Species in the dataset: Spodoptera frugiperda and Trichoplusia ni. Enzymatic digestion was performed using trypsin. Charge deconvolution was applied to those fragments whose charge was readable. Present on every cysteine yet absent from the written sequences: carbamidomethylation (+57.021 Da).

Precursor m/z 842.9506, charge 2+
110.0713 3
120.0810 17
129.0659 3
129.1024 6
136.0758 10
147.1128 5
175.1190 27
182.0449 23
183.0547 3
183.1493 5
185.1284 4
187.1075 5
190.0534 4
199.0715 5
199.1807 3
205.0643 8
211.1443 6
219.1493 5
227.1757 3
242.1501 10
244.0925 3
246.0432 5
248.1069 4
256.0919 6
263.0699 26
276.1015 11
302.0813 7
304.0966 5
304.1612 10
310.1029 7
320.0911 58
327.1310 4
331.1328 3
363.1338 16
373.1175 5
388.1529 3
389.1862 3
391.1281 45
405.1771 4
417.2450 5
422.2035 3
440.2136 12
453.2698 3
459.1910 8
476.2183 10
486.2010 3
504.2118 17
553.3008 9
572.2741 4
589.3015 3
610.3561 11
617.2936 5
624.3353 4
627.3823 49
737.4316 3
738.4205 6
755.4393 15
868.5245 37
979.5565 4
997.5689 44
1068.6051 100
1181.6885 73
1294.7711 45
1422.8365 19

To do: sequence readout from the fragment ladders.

The precursor is at m/z 842.9506, its charge is 2+, and its neutral mass is 1683.887 Da.

Beginning at water plus a proton (19.018), read the y ions from the C-terminus:
y1 175.1190: +156.1012 = R
y2 304.1612: +129.0422 = E
y3 417.2450: +113.0838 = L/I
y5 627.3823: +210.1373 = a gap that fits L/I + P (order open)
y6 755.4393: +128.0570 = Q
y7 868.5245: +113.0852 = L/I
y8 997.5689: +129.0444 = E
y9 1068.6051: +71.0362 = A
y10 1181.6885: +113.0834 = L/I
y11 1294.7711: +113.0826 = L/I
y? 1422.8365: +128.0654 = a gap that fits Q, or A + G (order open)
From the final y ion to the whole peptide (MH+): 262.06 = a gap that fits D + M(+15.99) (order open)

Here is the b series, read from the N-terminus and starting from a proton (1.007):
b2 263.0699: +262.0626 = a gap that fits D + M(+15.99), or M + M (order open)
b3 320.0911: +57.0212 = G
b4 391.1281: +71.0370 = A
b5 504.2118: +113.0837 = L/I
b6 617.2936: +113.0818 = L/I

Sequence with mass gaps: [262.0626]GALLAELQ[210.1373]LER. Each L may be isoleucine.

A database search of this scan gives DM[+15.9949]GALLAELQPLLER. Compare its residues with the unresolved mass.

The gap of 262.0626 is DM[+15.9949], calculated 262.062.
The gap of 210.1373 is PL, calculated 210.137.
Calculated mass 1683.887 Da; observed 1683.887 Da.

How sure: very high
Marked peaks: 175.1190 is y1, 304.1612 is y2, 417.2450 is y3, 627.3823 is y5, 755.4393 is y6, 868.5245 is y7, 997.5689 is y8, 1068.6051 is y9, 1181.6885 is y10, 1294.7711 is y11, 1422.8365 is y13, 263.0699 is b2, 320.0911 is b3, 391.1281 is b4, 504.2118 is b5, 617.2936 is b6, 610.3561 is y5-NH3, 737.4316 is y6-H2O, 738.4205 is y6-NH3, 979.5565 is y8-H2O, 199.0715 is b2-CH4SO, 256.0919 is b3-CH4SO, 302.0813 is b3-H2O, 327.1310 is b4-CH4SO, 373.1175 is b4-H2O, 440.2136 is b5-CH4SO, 486.2010 is b5-H2O, 553.3008 is b6-CH4SO, 624.3353 is b7-CH4SO, 363.1338 is a4, 476.2183 is a5, 589.3015 is a6, 129.0659 is int GA, 183.1493 is int PL-CO, 185.1284 is int AL, 199.1807 is int LL-CO, 205.0643 is int M[+15.9949]G, 211.1443 is int PL, 227.1757 is int LL, 242.1501 is int LQ, 276.1015 is int M[+15.9949]GA, 389.1862 is int M[+15.9949]GAL, 453.2698 is int PLLE